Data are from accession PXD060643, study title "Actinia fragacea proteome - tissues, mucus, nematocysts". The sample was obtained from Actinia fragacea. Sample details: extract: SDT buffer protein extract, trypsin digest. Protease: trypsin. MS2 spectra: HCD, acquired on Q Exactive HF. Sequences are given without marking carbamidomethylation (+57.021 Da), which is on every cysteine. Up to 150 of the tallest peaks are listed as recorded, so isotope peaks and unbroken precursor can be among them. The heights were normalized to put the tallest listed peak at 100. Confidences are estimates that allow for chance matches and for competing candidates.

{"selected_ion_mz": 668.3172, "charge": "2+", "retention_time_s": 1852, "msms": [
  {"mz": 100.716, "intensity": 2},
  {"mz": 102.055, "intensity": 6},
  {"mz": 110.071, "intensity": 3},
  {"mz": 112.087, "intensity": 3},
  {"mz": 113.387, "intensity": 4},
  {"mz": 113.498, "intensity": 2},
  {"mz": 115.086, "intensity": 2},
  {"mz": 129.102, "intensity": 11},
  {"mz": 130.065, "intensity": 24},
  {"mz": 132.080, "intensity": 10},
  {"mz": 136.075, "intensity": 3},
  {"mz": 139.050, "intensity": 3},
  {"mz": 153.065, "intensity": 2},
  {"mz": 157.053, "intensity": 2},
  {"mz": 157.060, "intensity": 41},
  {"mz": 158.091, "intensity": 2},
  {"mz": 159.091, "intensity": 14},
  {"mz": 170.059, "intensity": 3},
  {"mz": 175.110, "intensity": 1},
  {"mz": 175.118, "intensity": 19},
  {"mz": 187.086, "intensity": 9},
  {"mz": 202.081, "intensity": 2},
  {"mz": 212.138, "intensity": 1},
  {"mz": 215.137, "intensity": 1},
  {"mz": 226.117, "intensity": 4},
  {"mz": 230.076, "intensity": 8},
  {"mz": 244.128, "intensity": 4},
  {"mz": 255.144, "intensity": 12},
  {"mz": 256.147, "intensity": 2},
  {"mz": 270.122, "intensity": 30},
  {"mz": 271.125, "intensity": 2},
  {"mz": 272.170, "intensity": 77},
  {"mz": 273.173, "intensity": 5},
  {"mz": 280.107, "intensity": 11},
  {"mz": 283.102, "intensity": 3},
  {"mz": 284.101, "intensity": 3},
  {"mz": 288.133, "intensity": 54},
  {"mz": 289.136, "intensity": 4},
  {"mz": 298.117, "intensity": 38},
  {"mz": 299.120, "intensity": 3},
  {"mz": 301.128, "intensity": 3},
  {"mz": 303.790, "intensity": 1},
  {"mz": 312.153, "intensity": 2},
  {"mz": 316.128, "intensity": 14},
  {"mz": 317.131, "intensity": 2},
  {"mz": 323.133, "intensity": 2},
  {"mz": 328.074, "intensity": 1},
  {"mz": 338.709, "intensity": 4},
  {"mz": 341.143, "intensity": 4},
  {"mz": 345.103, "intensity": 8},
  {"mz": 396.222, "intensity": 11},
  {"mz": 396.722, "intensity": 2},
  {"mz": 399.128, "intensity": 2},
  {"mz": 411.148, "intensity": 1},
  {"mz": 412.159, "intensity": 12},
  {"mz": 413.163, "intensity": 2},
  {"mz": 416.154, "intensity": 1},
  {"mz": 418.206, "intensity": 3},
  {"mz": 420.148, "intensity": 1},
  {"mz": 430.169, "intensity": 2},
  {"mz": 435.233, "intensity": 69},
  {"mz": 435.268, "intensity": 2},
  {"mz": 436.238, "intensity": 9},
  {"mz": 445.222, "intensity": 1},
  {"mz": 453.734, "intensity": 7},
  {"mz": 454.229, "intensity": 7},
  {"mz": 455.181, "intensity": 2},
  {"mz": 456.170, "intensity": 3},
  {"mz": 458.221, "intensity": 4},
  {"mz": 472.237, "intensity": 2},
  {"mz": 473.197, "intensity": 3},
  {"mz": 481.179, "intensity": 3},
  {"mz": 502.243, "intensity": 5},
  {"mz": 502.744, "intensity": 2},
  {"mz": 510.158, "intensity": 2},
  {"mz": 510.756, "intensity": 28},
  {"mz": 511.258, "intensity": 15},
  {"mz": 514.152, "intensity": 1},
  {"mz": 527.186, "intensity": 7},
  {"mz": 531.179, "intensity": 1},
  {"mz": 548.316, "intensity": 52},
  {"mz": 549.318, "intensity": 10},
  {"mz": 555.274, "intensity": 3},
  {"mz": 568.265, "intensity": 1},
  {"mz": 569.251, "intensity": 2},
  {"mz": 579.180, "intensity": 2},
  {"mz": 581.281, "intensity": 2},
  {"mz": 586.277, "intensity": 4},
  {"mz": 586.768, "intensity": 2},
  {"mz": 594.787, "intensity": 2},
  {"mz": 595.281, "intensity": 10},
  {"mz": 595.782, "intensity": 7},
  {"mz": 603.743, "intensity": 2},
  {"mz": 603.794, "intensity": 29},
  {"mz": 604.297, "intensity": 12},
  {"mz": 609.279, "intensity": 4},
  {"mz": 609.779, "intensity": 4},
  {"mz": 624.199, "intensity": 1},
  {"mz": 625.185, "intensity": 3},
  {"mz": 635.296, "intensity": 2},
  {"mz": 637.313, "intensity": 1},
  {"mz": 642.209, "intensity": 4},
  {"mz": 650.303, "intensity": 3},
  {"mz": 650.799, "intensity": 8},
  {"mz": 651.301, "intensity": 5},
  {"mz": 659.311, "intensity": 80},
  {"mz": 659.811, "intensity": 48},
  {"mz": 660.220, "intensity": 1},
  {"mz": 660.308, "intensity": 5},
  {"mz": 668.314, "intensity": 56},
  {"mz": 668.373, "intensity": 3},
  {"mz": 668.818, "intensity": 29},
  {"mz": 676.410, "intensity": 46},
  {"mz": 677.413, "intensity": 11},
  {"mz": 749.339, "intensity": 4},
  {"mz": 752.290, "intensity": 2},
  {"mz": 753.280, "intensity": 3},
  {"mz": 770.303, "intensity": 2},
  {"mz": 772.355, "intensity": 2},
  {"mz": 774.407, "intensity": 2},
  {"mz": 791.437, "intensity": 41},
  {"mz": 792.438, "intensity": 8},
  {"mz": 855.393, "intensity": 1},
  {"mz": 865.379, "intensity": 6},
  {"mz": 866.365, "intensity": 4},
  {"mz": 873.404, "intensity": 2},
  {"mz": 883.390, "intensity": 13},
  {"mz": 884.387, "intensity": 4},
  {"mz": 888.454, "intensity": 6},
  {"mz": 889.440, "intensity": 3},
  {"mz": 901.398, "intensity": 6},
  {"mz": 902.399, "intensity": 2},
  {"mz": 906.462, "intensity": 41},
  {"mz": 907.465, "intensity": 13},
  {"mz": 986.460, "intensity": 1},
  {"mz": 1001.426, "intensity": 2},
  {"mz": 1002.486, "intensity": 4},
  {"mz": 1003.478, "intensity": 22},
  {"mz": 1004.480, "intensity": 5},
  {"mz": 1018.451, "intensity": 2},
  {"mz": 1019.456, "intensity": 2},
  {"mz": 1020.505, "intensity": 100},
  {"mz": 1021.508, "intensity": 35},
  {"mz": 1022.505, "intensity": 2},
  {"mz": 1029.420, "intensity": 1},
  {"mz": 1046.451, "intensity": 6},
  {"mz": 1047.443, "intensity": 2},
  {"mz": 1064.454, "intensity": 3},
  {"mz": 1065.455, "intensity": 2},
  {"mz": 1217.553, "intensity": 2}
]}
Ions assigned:
- 175.118: y_1 +R
- 272.170: y_2 +P
- 435.233: y_3 +Y
- 548.316: y_4 +L
- 676.410: y_5 +K
- 338.709: y_5++
- 791.437: y_6 +D
- 396.222: y_6++
- 906.462: y_7 +D
- 453.734: y_7++
- 1020.505: y_8 +N
- 510.756: y_8++
- 603.794: y_9++ +W
- 316.128: b_2 +EW
- 430.169: b_3 +N
- 660.220: b_5 +DD
- 901.398: b_7 +KL
- 1064.454: b_8 +Y
- 158.091: y_1-NH3
- 255.144: y_2-NH3
- 418.206: y_3-NH3
- 774.407: y_6-NH3
- 888.454: y_7-H2O
- 889.440: y_7-NH3
- 445.222: y_7-NH3++
- 1002.486: y_8-H2O
- 1003.478: y_8-NH3
- 502.243: y_8-NH3++
- 594.787: y_9-H2O++
- 595.281: y_9-NH3++
- 298.117: b_2-H2O
- 412.159: b_3-H2O
- 527.186: b_4-H2O
- 642.209: b_5-H2O
- 770.303: b_6-H2O
- 883.390: b_7-H2O
- 1046.451: b_8-H2O
- 102.055: a_1
- 288.133: a_2
- 873.404: a_7
- 659.311: precursor-H2O++
- 668.314: precursor++
- 202.081: ND-CO internal
- 230.076: ND internal
- 244.128: DK internal
- 301.128: WN internal
- 345.103: NDD internal
- 416.154: WND internal
- 472.237: DDKL internal
- 473.197: NDDK internal
- 531.179: WNDD internal
- 112.087: immonium R-NH3
- 136.075: immonium Y
- 159.091: immonium W
- 256.147: y_2-NH3 isotope
- 273.173: y_2 isotope
- 289.136: a_2 isotope
- 299.120: b_2-H2O isotope
- 317.131: b_2 isotope
- 396.722: y_6++ isotope
- 413.163: b_3-H2O isotope
- 436.238: y_3 isotope
- 502.744: y_8-NH3++ isotope
- 511.258: y_8++ isotope
- 549.318: y_4 isotope
- 595.782: y_9-NH3++ isotope
- 604.297: y_9++ isotope
- 659.811: precursor-H2O++ isotope
- 660.308: precursor-H2O++ 2nd isotope
- 668.818: precursor++ isotope
- 677.413: y_5 isotope
- 792.438: y_6 isotope
- 884.387: b_7-H2O isotope
- 902.399: b_7 isotope
- 907.465: y_7 isotope
- 1004.480: y_8-NH3 isotope
- 1021.508: y_8 isotope
- 1022.505: y_8 2nd isotope
- 1065.455: b_8 isotope
What it could be:
  EWNDDKLYPR (99%)
Modifications: none
Chemical formula: C60H86N16O19
Monoisotopic mass: 1334.6255 Da
Intensity explained: 80%
Neutral mass: 1334.620 Da
Cleavage: one end was not made by the enzyme
Residues the ladder does not order: none